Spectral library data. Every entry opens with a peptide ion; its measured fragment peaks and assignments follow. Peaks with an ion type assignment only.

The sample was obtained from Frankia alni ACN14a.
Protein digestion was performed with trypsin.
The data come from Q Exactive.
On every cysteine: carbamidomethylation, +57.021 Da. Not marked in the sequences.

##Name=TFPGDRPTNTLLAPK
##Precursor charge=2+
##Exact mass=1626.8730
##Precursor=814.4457
mz=120.081 int=2 F immonium
mz=129.103 int=25 y1-18
mz=130.086 int=5 y1-17
mz=147.113 int=18 y1
mz=169.097 int=2 internal AP
mz=221.128 int=23 a2
mz=226.155 int=18 y2-18
mz=244.166 int=100 y2
mz=249.122 int=9 b2
mz=315.203 int=21 y3
mz=428.286 int=4 y4
mz=544.259 int=4 b10(2+)
mz=555.835 int=6 y10(2+)
mz=591.798 int=4 b11-18(2+)
mz=600.800 int=4 b11(2+)
mz=681.871 int=6 y13-17(2+)
mz=690.387 int=21 y13(2+)
mz=805.436 int=6 prec-18(2+)
mz=805.921 int=6 prec-17(2+)
mz=954.566 int=2 y9
mz=1087.507 int=4 b10
mz=1172.604 int=2 a11
mz=1200.602 int=10 b11
mz=1285.688 int=10 a12
mz=1313.691 int=20 b12
mz=1356.733 int=24 a13
mz=1379.754 int=7 y13
mz=1384.724 int=60 b13
Conf.: 99%

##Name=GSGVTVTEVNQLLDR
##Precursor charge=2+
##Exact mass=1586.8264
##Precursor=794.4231
mz=173.129 int=12 internal VT-28
mz=175.119 int=34 y1
mz=183.114 int=3 internal VT-18
mz=184.072 int=19 b3-18
mz=201.124 int=11 internal VT
mz=202.082 int=8 b3
mz=231.098 int=4 internal TE
mz=240.135 int=6 internal GVT-18
mz=258.146 int=6 internal GVT
mz=273.156 int=32 a4
mz=283.141 int=3 b4-18
mz=290.146 int=9 y2
mz=301.150 int=12 b4
mz=356.191 int=5 internal NQL
mz=374.204 int=9 a5
mz=384.188 int=22 b5-18
mz=402.198 int=11 b5
mz=403.234 int=10 y3
mz=455.263 int=5 internal VNQL
mz=473.272 int=4 a6
mz=483.255 int=12 b6-18
mz=501.265 int=4 b6
mz=516.315 int=8 y4
mz=644.373 int=6 y5
mz=758.416 int=29 y6
mz=857.484 int=33 y7
mz=986.528 int=29 y8
mz=1087.574 int=100 y9
mz=1186.644 int=38 y10
mz=1269.676 int=3 y11-18
mz=1287.693 int=56 y11
Conf.: 99%